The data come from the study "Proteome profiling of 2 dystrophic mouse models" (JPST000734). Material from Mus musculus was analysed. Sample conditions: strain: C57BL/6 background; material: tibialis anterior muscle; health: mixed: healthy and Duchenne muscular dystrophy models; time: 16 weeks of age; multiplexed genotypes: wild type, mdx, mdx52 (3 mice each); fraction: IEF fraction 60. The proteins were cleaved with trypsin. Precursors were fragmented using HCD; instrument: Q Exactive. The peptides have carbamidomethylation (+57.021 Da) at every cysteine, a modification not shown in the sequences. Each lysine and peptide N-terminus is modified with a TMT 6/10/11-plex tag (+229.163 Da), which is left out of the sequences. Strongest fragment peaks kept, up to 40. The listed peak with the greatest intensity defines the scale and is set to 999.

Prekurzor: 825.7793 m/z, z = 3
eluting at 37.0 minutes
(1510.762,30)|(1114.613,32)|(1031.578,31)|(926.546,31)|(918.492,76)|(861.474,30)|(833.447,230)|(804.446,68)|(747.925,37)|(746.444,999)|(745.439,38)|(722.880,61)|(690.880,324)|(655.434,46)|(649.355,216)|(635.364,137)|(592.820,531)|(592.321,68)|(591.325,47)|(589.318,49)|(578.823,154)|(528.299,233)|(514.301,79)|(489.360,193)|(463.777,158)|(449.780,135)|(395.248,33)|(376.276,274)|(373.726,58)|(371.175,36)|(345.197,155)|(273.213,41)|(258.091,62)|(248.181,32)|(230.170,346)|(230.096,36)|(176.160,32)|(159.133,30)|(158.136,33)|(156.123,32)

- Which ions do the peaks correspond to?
  376.276  y1
489.360  y2
746.444  y4
373.726  y4++
861.474  y5
918.492  y6
1031.578  y7
345.197  b1
395.248  b3++
926.546  b4
463.777  b4++
528.299  b5++
592.820  b6++
649.355  b7++
722.880  b8++
1114.613  y8-CH4SO
804.446  precursor-CH4SO+++
230.096  int(PC-CO)
258.091  int(PC)
371.175  int(PCL)
230.170  cleaved tag

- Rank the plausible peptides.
  DSKHEELM(+15.99)LGDPCLK (prob. 0.99)

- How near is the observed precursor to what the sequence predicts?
  The calculated value is m/z 825.7779, and the resulting error is +1.7 ppm.